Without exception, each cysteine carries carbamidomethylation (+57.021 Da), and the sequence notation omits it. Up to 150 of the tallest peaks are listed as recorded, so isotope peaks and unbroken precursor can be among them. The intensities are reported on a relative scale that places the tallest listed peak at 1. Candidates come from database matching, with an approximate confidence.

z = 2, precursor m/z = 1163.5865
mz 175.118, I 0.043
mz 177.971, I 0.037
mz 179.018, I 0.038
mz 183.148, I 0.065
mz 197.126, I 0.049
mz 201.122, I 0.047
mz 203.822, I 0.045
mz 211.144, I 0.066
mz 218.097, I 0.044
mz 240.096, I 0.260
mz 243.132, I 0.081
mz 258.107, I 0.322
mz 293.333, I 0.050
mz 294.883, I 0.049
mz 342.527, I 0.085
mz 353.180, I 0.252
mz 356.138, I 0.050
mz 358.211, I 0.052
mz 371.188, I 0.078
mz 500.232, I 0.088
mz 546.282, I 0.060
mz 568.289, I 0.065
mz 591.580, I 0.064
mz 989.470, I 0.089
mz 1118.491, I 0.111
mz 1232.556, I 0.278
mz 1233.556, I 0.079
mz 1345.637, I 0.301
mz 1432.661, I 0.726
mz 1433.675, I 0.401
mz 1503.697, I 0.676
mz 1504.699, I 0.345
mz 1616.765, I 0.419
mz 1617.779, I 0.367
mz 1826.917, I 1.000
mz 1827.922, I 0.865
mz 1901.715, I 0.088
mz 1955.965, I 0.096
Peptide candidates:
1) EQIEPILASLNEQWEELER (99%)
PTMs: none; Molecular formula: C102H160N26O36; Calculated mass: 2325.1489 Da; Precursor error: +4.1 ppm; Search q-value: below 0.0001; From protein: Spectrin beta chain (MEDL_33066, A0A8S3SNE2); Protein positions: 1259-1277; Measured neutral mass: 2325.158 Da; Stretches of unproven order: E1-Q2, P5-I6, Q13-E15, E16-E18
Explained peaks:
| m/z | ion |
|---|---|
| 175.118 | y1 |
| 183.148 | internal PI-CO |
| 201.122 | internal SL |
| 211.144 | internal PI |
| 240.096 | b2-H2O |
| 243.132 | internal IE |
| 258.107 | b2 |
| 353.180 | b3-H2O |
| 371.188 | b3 |
| 500.232 | b4 |
| 546.282 | y4 |
| 989.470 | y7 |
| 1118.491 | y8 |
| 1232.556 | y9 |
| 1233.556 | y9+i |
| 1345.637 | y10 |
| 1432.661 | y11 |
| 1433.675 | y11+i |
| 1503.697 | y12 |
| 1504.699 | y12+i |
| 1616.765 | y13 |
| 1617.779 | y13+i |
| 1826.917 | y15 |
| 1827.922 | y15+i |
| 1955.965 | y16 |

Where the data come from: The biological source of the sample is Mytilus edulis. Sample conditions: material: digestive gland mitochondria; extract: phosphoprotein enrichment; treatment: normoxic control. Cleavage enzyme: trypsin. Instrument of acquisition: Q Exactive.